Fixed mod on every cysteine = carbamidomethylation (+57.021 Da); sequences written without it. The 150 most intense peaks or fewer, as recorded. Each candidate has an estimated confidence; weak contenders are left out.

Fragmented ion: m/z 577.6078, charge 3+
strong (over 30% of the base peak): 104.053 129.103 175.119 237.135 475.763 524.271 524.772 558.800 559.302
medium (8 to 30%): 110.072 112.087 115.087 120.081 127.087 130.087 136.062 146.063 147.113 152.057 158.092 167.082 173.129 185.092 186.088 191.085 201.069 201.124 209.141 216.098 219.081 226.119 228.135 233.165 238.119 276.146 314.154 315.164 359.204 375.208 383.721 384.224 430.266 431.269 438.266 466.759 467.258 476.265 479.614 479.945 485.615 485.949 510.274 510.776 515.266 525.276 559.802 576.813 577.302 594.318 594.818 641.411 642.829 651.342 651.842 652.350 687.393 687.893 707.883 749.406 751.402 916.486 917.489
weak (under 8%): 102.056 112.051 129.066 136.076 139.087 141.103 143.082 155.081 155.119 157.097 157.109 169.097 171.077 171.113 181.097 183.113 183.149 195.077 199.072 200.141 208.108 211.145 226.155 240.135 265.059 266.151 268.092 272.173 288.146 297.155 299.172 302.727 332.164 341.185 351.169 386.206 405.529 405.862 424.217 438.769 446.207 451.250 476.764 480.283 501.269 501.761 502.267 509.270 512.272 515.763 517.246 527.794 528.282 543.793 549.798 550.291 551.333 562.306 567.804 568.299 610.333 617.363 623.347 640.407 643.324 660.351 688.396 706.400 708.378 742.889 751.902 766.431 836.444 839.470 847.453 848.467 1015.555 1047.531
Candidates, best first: {"MSLNAPS(ph)PSPGPRPSR": 0.95}
Elemental formula: C69H116N23O25PS; Mass error: +2.6 ppm; Cleavages seen: 8 of 15; Order not fixed by the main ion series: M1-S2, P6-S7, P8-S9, P10-R13, P14-S15
Ions assigned: y1 +R at 175.119, y3 +PS at 359.204, y7 at 766.431, y7++ at 383.721, y9++ +PS at 475.763, b2 +MS at 219.081, b3 +L at 332.164, b4 +N at 446.207, b5 +A at 517.246, y1-H2O at 157.109, y1-NH3 at 158.092, y7-NH3 at 749.406, y7-NH3++ at 375.208, y8-NH3 at 836.444, y9-H2O++ at 466.759, y10-H3PO4++ at 510.274, y11-H3PO4++ at 558.800, y12-H3PO4++ at 594.318, y13-H3PO4++ at 651.342, y14-H3PO4++ at 707.883, y15-H3PO4++ at 751.402, b2-H2O at 201.069, b3-H2O at 314.154, a2 at 191.085, internal-SLN-H2O at 297.155, internal-LNA at 299.172, internal-SLN at 315.164, internal-SLNA at 386.206, immonium M at 104.053, immonium R-NH3 at 112.087, y7++ isotope at 384.224, y9-H2O++ isotope at 467.258, y9++ isotope at 476.265, y9++ 2nd isotope at 476.764, y10-H3PO4++ isotope at 510.776, y11-H3PO4++ isotope at 559.302, y11-H3PO4++ 2nd isotope at 559.802, y12-H3PO4++ isotope at 594.818, y13-H3PO4++ isotope at 651.842, y15-H3PO4++ isotope at 751.902

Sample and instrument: Species sampled: Neurospora crassa. Sample conditions: strain: FGSC 2489; genotype: wild type; medium: Vogel's salts, pre-grown on 2% sucrose; treatment: D-xylose; dose: 2 mM; time: 2 minute; extract: IMAC phosphopeptide enrichment. Protein digestion was performed with trypsin. Tandem mass spectra were obtained on Q Exactive.